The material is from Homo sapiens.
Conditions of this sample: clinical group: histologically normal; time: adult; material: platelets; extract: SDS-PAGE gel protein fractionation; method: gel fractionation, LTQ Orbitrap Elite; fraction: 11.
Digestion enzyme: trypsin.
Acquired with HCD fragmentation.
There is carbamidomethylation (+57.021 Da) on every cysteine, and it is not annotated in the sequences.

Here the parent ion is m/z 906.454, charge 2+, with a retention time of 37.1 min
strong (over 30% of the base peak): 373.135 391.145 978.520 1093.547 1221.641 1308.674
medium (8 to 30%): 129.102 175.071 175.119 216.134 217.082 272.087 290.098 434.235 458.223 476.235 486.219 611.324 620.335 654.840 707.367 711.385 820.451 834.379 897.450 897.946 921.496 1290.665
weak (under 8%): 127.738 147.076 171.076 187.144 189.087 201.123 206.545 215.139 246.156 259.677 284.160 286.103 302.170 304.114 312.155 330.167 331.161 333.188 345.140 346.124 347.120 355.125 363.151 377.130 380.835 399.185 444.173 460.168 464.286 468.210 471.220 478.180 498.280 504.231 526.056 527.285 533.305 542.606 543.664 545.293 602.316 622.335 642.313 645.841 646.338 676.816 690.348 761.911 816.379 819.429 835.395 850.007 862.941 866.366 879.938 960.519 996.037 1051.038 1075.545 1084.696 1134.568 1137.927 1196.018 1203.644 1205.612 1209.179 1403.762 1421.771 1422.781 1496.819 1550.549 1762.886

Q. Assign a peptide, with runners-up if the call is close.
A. SSDTISKN[Deamidated]GTLSSVTSAR, 99%

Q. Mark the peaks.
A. 175.119 [y1], 246.156 [y2], 333.188 [y3], 434.235 [y4], 533.305 [y5], 620.335 [y6], 707.367 [y7], 820.451 [y8], 921.496 [y9], 978.520 [y10], 1093.547 [y11], 1221.641 [y12], 611.324 [y12++], 1308.674 [y13], 654.840 [y13++], 711.385 [y14++], 761.911 [y15++], 862.941 [y17++], 175.071 [b2], 290.098 [b3], 391.145 [b4], 504.231 [b5], 834.379 [b8], 960.519 [y10-H2O], 1075.545 [y11-H2O], 1290.665 [y13-H2O], 645.841 [y13-H2O++], 272.087 [b3-H2O], 373.135 [b4-H2O], 486.219 [b5-H2O], 816.379 [b8-H2O], 147.076 [a2], 363.151 [a4], 476.235 [a5], 897.450 [p-H2O++], 897.946 [p-NH3++], 171.076 [internal-TS-H2O], 187.144 [internal-TI-CO], 189.087 [internal-TS], 201.123 [internal-IS], 215.139 [internal-TI], 216.134 [internal-SK], 217.082 [internal-DT], 284.160 [internal-TIS-H2O], 286.103 [internal-SDT-H2O], 302.170 [internal-TIS], 304.114 [internal-SDT], 312.155 [internal-DTI-H2O], 330.167 [internal-DTI], 331.161 [internal-SKN[Deamidated]], 646.338 [y13-H2O++ isotope]

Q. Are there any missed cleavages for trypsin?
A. 1 skipped, after K7.

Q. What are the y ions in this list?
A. y1, y2, y3, y4, y5, y6, y7, y8, y9, y10, y11, y12, y13, y14, y15 and y17.

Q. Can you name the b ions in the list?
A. b2, b3, b4, b5 and b8.

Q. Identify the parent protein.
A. Endothelial cell-selective adhesion molecule (ESAM, Q96AP7), residues 300 to 317.